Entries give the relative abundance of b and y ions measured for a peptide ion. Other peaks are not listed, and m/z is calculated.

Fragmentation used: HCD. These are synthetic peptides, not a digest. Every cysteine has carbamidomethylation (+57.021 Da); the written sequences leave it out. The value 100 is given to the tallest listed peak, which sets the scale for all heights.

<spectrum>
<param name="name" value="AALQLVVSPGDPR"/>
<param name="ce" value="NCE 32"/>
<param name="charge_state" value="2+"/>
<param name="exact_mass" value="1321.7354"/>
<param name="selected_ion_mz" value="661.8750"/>
<Mz>143.08 175.12 256.17 272.17 384.22 497.31 541.27 596.38 628.30 695.45 727.37 782.48 826.44 939.53 1051.58 1067.58 1180.67</Mz>
<rel_int>2 4 8 100 10 8 9 5 17 1 24 1 18 12 1 2 1</rel_int>
<ion>"b(2)+" "y(1)+" "b(3)+" "y(2)+" "b(4)+" "b(5)+" "y(5)+" "b(6)+" "y(6)+" "b(7)+" "y(7)+" "b(8)+" "y(8)+" "y(9)+" "b(11)+" "y(10)+" "y(11)+"</ion>
</spectrum>

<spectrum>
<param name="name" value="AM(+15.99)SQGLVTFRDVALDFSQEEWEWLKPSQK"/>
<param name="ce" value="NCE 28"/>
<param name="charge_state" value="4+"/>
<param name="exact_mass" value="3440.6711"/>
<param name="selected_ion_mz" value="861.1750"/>
<Mz>147.11 219.08 294.18 306.11 434.17 443.76 459.26 587.35 601.32 665.84 700.44 730.36 753.39 794.39 810.91 837.91 884.44 886.51 911.44 913.79 946.81 984.50 1003.51 1015.56 1046.20 1061.02 1075.21 1107.56 1201.64 1319.65 1330.68 1505.78</Mz>
<rel_int>24 46 5 13 8 10 100 41 8 8 18 14 7 7 8 9 7 38 16 17 12 12 43 28 8 15 27 7 21 7 14 6</rel_int>
<ion>"y(1)+" "b(2)+" "y(5)++" "b(3)+" "b(4)+" "y(7)++" "y(4)+" "y(5)+" "y(9)++" "y(10)++" "y(6)+" "y(11)++" "b(14)++" "y(12)++" "b(15)++" "y(13)++" "b(16)++" "y(7)+" "y(14)++" "y(22)+++" "y(23)+++" "y(24)+++" "y(25)+++" "y(8)+" "y(26)+++" "y(17)++" "y(27)+++" "b(10)+" "y(9)+" "y(21)++" "y(10)+" "b(14)+"</ion>
</spectrum>

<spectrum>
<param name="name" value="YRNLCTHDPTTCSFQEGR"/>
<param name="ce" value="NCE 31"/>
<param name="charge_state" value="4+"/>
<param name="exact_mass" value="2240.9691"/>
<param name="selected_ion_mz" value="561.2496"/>
<Mz>175.12 232.14 361.18 442.19 473.22 489.24 530.74 547.30 579.26 629.79 636.31 680.31 707.33 723.34 760.32 803.84 808.38 883.37 945.44 1060.46</Mz>
<rel_int>12 31 47 4 14 100 77 8 13 38 45 19 3 44 10 9 4 9 10 34</rel_int>
<ion>"y(1)+" "y(2)+" "y(3)+" "y(7)++" "b(7)++" "y(4)+" "b(8)++" "b(4)+" "b(9)++" "b(10)++" "y(5)+" "b(11)++" "b(5)+" "y(6)+" "b(12)++" "b(13)++" "b(6)+" "y(7)+" "b(7)+" "b(8)+"</ion>
</spectrum>

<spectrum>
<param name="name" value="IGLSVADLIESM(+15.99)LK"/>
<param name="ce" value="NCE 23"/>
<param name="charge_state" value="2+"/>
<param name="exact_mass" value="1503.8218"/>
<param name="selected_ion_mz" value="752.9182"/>
<Mz>147.11 171.11 260.20 284.20 371.23 407.23 470.30 494.26 518.27 541.33 567.81 611.32 623.31 656.36 667.87 696.38 736.39 769.45 849.48 882.53 964.50 1011.57 1035.54 1098.60 1134.61 1221.64 1245.64 1334.72 1358.72 1391.74</Mz>
<rel_int>12 10 9 31 27 13 44 44 1 19 2 10 59 22 27 16 56 24 22 15 52 11 100 3 25 33 2 2 4 5</rel_int>
<ion>"y(1)+" "b(2)+" "y(2)+" "b(3)+" "b(4)+" "y(3)+" "b(5)+" "y(4)+" "y(9)++" "b(6)+" "y(10)++" "y(11)++" "y(5)+" "b(7)+" "y(12)++" "y(13)++" "y(6)+" "b(8)+" "y(7)+" "b(9)+" "y(8)+" "b(10)+" "y(9)+" "b(11)+" "y(10)+" "y(11)+" "b(12)+" "y(12)+" "b(13)+" "y(13)+"</ion>
</spectrum>

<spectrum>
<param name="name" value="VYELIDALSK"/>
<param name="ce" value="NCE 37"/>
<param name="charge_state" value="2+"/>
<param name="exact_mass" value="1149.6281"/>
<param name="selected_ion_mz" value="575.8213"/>
<Mz>147.11 234.14 263.14 323.69 347.23 392.18 418.27 505.27 533.29 646.38 759.46 888.50 1051.57</Mz>
<rel_int>16 86 100 1 48 34 73 3 81 69 69 73 20</rel_int>
<ion>"y(1)+" "y(2)+" "b(2)+" "y(6)++" "y(3)+" "b(3)+" "y(4)+" "b(4)+" "y(5)+" "y(6)+" "y(7)+" "y(8)+" "y(9)+"</ion>
</spectrum>

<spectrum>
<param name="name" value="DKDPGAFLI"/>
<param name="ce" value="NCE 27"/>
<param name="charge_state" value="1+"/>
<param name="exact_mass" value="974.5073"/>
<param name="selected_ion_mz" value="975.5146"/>
<Mz>244.13 245.19 359.16 456.21 513.23 584.27 617.37 731.34 732.39 844.42 860.49</Mz>
<rel_int>2 2 7 3 6 35 100 52 11 57 4</rel_int>
<ion>"b(2)+" "y(2)+" "b(3)+" "b(4)+" "b(5)+" "b(6)+" "y(6)+" "b(7)+" "y(7)+" "b(8)+" "y(8)+"</ion>
</spectrum>

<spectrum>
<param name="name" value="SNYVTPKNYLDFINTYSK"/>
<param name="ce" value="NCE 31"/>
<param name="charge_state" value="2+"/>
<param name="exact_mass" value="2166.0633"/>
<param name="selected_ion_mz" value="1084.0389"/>
<Mz>147.11 202.08 234.14 365.15 397.21 464.21 498.26 565.26 612.30 648.32 721.85 725.38 753.39 801.91 852.44 872.45 885.94 901.97 904.45 983.50 987.48 1040.52 1067.52 1100.56 1180.60 1263.63 1295.63 1377.67 1442.70 1505.76 1555.78 1602.82 1703.86</Mz>
<rel_int>6 61 28 100 25 32 19 25 34 5 6 10 6 30 18 29 5 4 6 6 14 1 8 10 2 11 14 13 4 2 3 37 10</rel_int>
<ion>"y(1)+" "b(2)+" "y(2)+" "b(3)+" "y(3)+" "b(4)+" "y(4)+" "b(5)+" "y(5)+" "b(11)++" "b(12)++" "y(6)+" "y(12)++" "y(13)++" "y(14)++" "y(7)+" "b(15)++" "y(15)++" "b(8)+" "y(16)++" "y(8)+" "y(17)++" "b(9)+" "y(9)+" "b(10)+" "y(10)+" "b(11)+" "y(11)+" "b(12)+" "y(12)+" "b(13)+" "y(13)+" "y(14)+"</ion>
</spectrum>

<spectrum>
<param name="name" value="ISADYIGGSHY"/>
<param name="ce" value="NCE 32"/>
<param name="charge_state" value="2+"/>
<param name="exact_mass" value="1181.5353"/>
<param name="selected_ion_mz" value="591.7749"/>
<Mz>182.08 201.12 272.16 317.15 319.14 387.19 406.17 456.20 463.19 520.22 550.25 633.30 663.33 796.36 911.39 982.43 1069.46</Mz>
<rel_int>2 35 2 1 52 13 14 1 16 100 6 51 1 36 33 44 57</rel_int>
<ion>"y(1)+" "b(2)+" "b(3)+" "y(6)++" "y(2)+" "b(4)+" "y(3)+" "y(8)++" "y(4)+" "y(5)+" "b(5)+" "y(6)+" "b(6)+" "y(7)+" "y(8)+" "y(9)+" "y(10)+"</ion>
</spectrum>

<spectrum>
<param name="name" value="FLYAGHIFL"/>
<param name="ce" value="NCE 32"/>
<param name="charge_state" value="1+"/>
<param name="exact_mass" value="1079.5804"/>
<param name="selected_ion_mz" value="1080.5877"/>
<Mz>261.16 279.17 424.22 495.26 529.31 552.28 586.33 657.37 689.34 802.42 820.44 949.49</Mz>
<rel_int>10 1 8 3 11 5 6 5 100 49 4 12</rel_int>
<ion>"b(2)+" "y(2)+" "b(3)+" "b(4)+" "y(4)+" "b(5)+" "y(5)+" "y(6)+" "b(6)+" "b(7)+" "y(7)+" "b(8)+"</ion>
</spectrum>

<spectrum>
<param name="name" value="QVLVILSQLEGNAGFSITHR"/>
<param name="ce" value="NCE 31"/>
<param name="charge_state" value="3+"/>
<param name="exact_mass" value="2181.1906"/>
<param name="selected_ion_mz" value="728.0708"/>
<Mz>175.12 207.12 228.13 312.18 341.22 409.22 413.23 440.29 526.31 530.27 594.79 613.34 651.33 715.36 758.88 760.41 817.43 871.96 888.47 921.50 978.04 1002.51 1059.53 1188.58 1301.66</Mz>
<rel_int>52 8 57 10 46 8 41 9 8 7 10 50 10 24 46 23 100 51 54 24 32 29 76 52 22</rel_int>
<ion>"y(1)+" "y(3)++" "b(2)+" "y(2)+" "b(3)+" "y(7)++" "y(3)+" "b(4)+" "y(4)+" "y(10)++" "y(11)++" "y(5)+" "y(12)++" "y(13)++" "y(14)++" "y(6)+" "y(7)+" "y(16)++" "y(8)+" "y(17)++" "y(18)++" "y(9)+" "y(10)+" "y(11)+" "y(12)+"</ion>
</spectrum>

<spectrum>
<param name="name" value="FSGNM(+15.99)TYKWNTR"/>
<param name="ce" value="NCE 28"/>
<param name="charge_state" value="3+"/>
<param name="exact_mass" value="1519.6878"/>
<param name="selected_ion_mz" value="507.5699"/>
<Mz>175.12 235.11 276.17 288.65 292.13 352.70 390.21 434.23 484.75 558.27 576.29 615.29 643.80 687.32 704.38 817.32 867.45 968.49 1115.53</Mz>
<rel_int>2 11 1 1 1 1 3 1 2 4 9 5 69 100 4 1 3 2 1</rel_int>
<ion>"y(1)+" "b(2)+" "y(2)+" "y(4)++" "b(3)+" "y(5)++" "y(3)+" "y(6)++" "y(7)++" "y(8)++" "y(4)+" "y(9)++" "y(10)++" "y(11)++" "y(5)+" "b(7)+" "y(6)+" "y(7)+" "y(8)+"</ion>
</spectrum>